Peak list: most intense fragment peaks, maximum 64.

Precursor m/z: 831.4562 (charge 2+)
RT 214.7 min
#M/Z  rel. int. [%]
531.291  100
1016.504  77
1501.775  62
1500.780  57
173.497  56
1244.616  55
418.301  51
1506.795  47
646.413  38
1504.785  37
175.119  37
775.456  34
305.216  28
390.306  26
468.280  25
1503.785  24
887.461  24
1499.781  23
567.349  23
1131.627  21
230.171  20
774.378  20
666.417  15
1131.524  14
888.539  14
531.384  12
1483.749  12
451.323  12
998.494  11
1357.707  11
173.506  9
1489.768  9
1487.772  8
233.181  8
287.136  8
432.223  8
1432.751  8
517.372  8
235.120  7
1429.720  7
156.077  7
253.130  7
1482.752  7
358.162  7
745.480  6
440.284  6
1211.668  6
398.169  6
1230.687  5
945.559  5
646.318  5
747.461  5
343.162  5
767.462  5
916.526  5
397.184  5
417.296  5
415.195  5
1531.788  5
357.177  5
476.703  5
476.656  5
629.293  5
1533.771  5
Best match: (+304.21)-ILDEIGADVQER - 0.99
PTMs: a TMTpro tag on the N-terminus | Molecular formula: C65[13C]7H121N17[15N]2O25 | Monoisotopic mass: 1660.8957 Da | Precursor mass error: +1.3 ppm | Share of listed intensity explained: 52% | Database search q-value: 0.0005 | Protein: Pyrroline-5-carboxylate reductase 2 (Pycr2, Q922Q4) | Protein positions: 78-89 | Neutral mass: 1660.898 Da | Specificity: one end was not made by the enzyme
Assigned peaks: 175.119 is y1 | 287.136 is y2-17 | 305.216 is cleaved tag | 343.162 is internal-DVQ | 357.177 is internal-VQE | 358.162 is internal-LDE | 390.306 is a1 | 415.195 is y3-17 | 418.301 is b1 | 432.223 is y3 | 531.291 is y4 | 531.384 is b2 | 629.293 is y5-17 | 646.318 is y5 | 646.413 is b3 | 747.461 is a4 | 774.378 is y7 | 775.456 is b4 | 887.461 is y8 | 888.539 is b5 | 945.559 is b6 | 998.494 is y9-18 | 1016.504 is y9 | 1131.524 is y10 | 1131.627 is b8 | 1230.687 is b9 | 1244.616 is y11

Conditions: The sample comes from Mus musculus. Protein cleavage by trypsin. Recorded with HCD fragmentation (instrument: Orbitrap Fusion).